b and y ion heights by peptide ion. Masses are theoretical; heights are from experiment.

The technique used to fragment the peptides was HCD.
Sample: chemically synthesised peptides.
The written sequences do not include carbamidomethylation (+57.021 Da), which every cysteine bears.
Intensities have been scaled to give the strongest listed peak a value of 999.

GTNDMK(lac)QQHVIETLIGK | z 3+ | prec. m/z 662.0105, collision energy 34
147.113/340 (y1)
159.076/392 (b2)
204.134/999 (y2)
273.119/99 (b3)
317.218/441 (y3)
388.146/160 (b4)
430.302/108 (y4)
505.306/102 (y9(2+))
531.350/141 (y5)
660.393/176 (y6)
733.422/531 (y12(2+))
773.477/474 (y7)
798.943/243 (y13(2+))
834.406/168 (b14(2+))
856.456/324 (y14(2+))
872.545/239 (y8)
913.477/190 (y15(2+))
1009.604/192 (y9)
1137.663/113 (y10)
1265.721/78 (y11)

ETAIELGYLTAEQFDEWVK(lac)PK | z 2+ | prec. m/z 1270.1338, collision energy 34
147.113/109 (y1)
231.098/138 (b2)
244.166/869 (y2)
302.135/394 (b3)
415.219/437 (b4)
444.282/999 (y3)
543.350/208 (y4)
657.345/118 (b6)
729.429/206 (y5)
775.380/105 (y12(2+))
858.472/214 (y6)
1120.567/137 (y8)
1377.668/221 (y10)
1448.706/153 (y11)
1549.753/220 (y12)

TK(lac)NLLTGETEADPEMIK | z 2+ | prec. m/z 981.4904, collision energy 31
147.113/88 (y1)
260.197/74 (y2)
302.171/633 (b2)
391.237/60 (y3)
416.214/640 (b3)
465.251/7 (b8(2+))
520.280/13 (y4)
529.298/442 (b4)
617.333/999 (y5)
642.382/131 (b5)
660.803/7 (y12(2+))
717.345/16 (y13(2+))
732.360/79 (y6)
743.430/32 (b6)
800.451/14 (b7)
803.397/88 (y7)
830.909/24 (y15(2+))
929.494/15 (b8)
932.439/52 (y8)
1030.542/15 (b9)
1033.487/158 (y9)
1162.530/74 (y10)
1219.551/255 (y11)
1320.599/440 (y12)
1345.648/6 (b12)
1433.683/123 (y13)
1546.767/35 (y14)
1660.810/76 (y15)

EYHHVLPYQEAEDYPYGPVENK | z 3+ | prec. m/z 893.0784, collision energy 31
147.113/420 (y1)
261.156/165 (y2)
284.119/95 (b4(2+))
293.113/9 (b2)
390.195/504 (b6(2+))
390.198/504 (y3)
430.172/190 (b3)
438.722/188 (b7(2+))
452.232/374 (y8(2+))
489.267/12 (y4)
533.764/51 (y9(2+))
567.231/129 (b4)
584.283/212 (b9(2+))
586.320/246 (y5)
643.341/484 (y6)
648.804/220 (b10(2+))
666.299/587 (b5)
684.323/206 (b11(2+))
755.838/38 (y13(2+))
779.383/900 (b6)
806.357/749 (b13(2+))
887.889/75 (b14(2+))
903.457/999 (y8)
936.415/56 (b15(2+))
1039.500/231 (b8)
1056.002/79 (y18(2+))
1066.520/273 (y9)
1094.984/54 (b18(2+))
1124.531/13 (y19(2+))
1144.518/28 (b19(2+))
1167.558/19 (b9)
1181.547/112 (y10)
1274.593/79 (y21(2+))
1296.601/70 (b10)
1310.590/137 (y11)
1496.680/12 (b12)
1510.670/59 (y13)
1611.707/39 (b13)
1774.771/21 (b14)

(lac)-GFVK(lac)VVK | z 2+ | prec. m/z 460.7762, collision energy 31
130.050/137 (b1)
147.113/692 (y1)
246.181/269 (y2)
277.118/410 (b2)
322.721/137 (y5(2+))
345.250/230 (y3)
376.187/296 (b3)
396.255/97 (y6(2+))
545.366/999 (y4)
576.303/175 (b4)
644.434/928 (y5)
675.371/82 (b5)
774.440/40 (b6)
791.503/81 (y6)

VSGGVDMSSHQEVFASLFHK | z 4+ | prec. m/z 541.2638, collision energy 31
147.113/373 (y1)
187.108/767 (b2)
244.129/61 (b3)
272.666/12 (y4(2+))
284.172/484 (y2)
301.151/261 (b4)
316.182/69 (y5(2+))
351.700/25 (y6(2+))
400.219/65 (b5)
425.235/182 (y7(2+))
431.240/145 (y3)
474.769/34 (y8(2+))
477.246/8 (y12(3+))
515.246/16 (b6)
543.238/26 (b11(2+))
544.324/128 (y4)
549.936/24 (y14(3+))
588.279/29 (y15(3+))
607.759/124 (b12(2+))
631.356/478 (y5)
640.309/76 (y17(3+))
659.316/17 (y18(3+))
671.849/132 (y11(2+))
702.393/459 (y6)
715.365/167 (y12(2+))
733.319/37 (b8)
758.881/180 (y13(2+))
809.862/14 (b16(2+))
820.351/14 (b9)
824.401/276 (y14(2+))
849.462/509 (y7)
881.914/999 (y15(2+))
948.530/73 (y8)
957.409/16 (b10)
959.959/171 (y17(2+))
988.470/23 (y18(2+))
1008.468/4 (b19(2+))
1077.573/212 (y9)
1205.631/88 (y10)
1214.511/19 (b12)
1313.579/8 (b13)
1342.690/6 (y11)

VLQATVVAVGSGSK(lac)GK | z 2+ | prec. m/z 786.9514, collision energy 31
147.113/608 (y1)
204.134/175 (y2)
213.160/162 (b2)
341.218/999 (b3)
412.255/115 (b4)
481.269/88 (y10(2+))
491.282/141 (y4)
513.303/117 (b5)
548.304/144 (y5)
612.372/151 (b6)
692.357/599 (y7)
711.440/22 (b7)
782.477/12 (b8)
791.426/462 (y8)
862.463/363 (y9)
961.531/536 (y10)
1060.600/119 (y11)
1161.647/529 (y12)
1232.684/209 (y13)
1360.743/33 (y14)

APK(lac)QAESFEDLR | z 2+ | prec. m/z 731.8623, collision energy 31
169.097/235 (b2)
175.119/414 (y1)
288.203/827 (y2)
369.213/765 (b3)
403.230/101 (y3)
448.211/14 (y7(2+))
497.272/189 (b4)
568.309/118 (b5)
644.806/21 (b11(2+))
647.817/151 (y10(2+))
679.341/90 (y5)
696.344/862 (y11(2+))
697.352/147 (b6)
766.373/316 (y6)
784.384/21 (b7)
895.416/298 (y7)
966.453/999 (y8)
1094.511/686 (y9)
1175.521/27 (b10)
1294.627/207 (y10)
1391.680/16 (y11)

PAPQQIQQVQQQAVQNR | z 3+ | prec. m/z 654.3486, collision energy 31
169.097/106 (b2)
175.119/999 (y1)
258.648/9 (y4(2+))
266.150/25 (b3)
289.162/81 (y2)
394.208/118 (b4)
417.220/181 (y3)
516.289/132 (y4)
522.267/175 (b5)
535.789/53 (y9(2+))
587.326/188 (y5)
599.818/21 (y10(2+))
635.351/216 (b6)
715.385/218 (y6)
720.389/49 (y12(2+))
763.410/85 (b7)
784.419/30 (y13(2+))
843.443/209 (y7)
891.468/85 (b8)
932.493/402 (y16(2+))
971.502/212 (y8)
990.537/11 (b9)
1070.570/27 (y9)
1118.595/14 (b10)
1198.629/15 (y10)
1326.687/14 (y11)

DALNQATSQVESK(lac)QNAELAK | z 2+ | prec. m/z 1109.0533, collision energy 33
147.113/286 (y1)
187.071/175 (b2)
218.150/331 (y2)
300.155/352 (b3)
331.234/298 (y3)
414.198/293 (b4)
460.277/269 (y4)
542.257/343 (b5)
645.357/335 (y6)
773.415/205 (y7)
973.531/290 (y8)
1060.563/568 (y9)
1189.606/999 (y10)
1288.674/527 (y11)
1416.733/219 (y12)
1503.765/570 (y13)
1604.813/641 (y14)

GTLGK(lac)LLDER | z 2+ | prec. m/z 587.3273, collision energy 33
159.076/72 (b2)
175.119/200 (y1)
272.160/20 (b3)
304.162/553 (y2)
329.182/37 (b4)
419.188/152 (y3)
423.240/57 (y6(2+))
500.271/10 (b9(2+))
508.293/36 (y8(2+))
529.298/21 (b5)
532.273/280 (y4)
645.357/607 (y5)
845.473/225 (y6)
870.493/11 (b8)
902.494/999 (y7)
1015.578/207 (y8)

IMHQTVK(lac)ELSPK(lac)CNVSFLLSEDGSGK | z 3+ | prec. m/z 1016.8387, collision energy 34
147.113/177 (y1)
204.134/147 (y2)
291.166/139 (y3)
348.188/520 (y4)
382.191/184 (b3)
455.744/48 (b7(2+))
463.215/301 (y5)
510.249/234 (b4)
520.266/94 (b8(2+))
592.257/220 (y6)
611.297/268 (b5)
679.289/819 (y7)
710.365/402 (b6)
792.373/566 (y8)
905.457/559 (y9)
910.482/427 (b7)
1039.524/664 (b8)
1052.526/343 (y10)
1070.017/131 (y19(2+))
1139.558/999 (y11)
1152.608/317 (b9)
1170.075/141 (y20(2+))
1238.626/145 (y12)
1239.640/568 (b10)
1270.133/123 (y22(2+))
1336.693/60 (b11)
1352.669/200 (y13)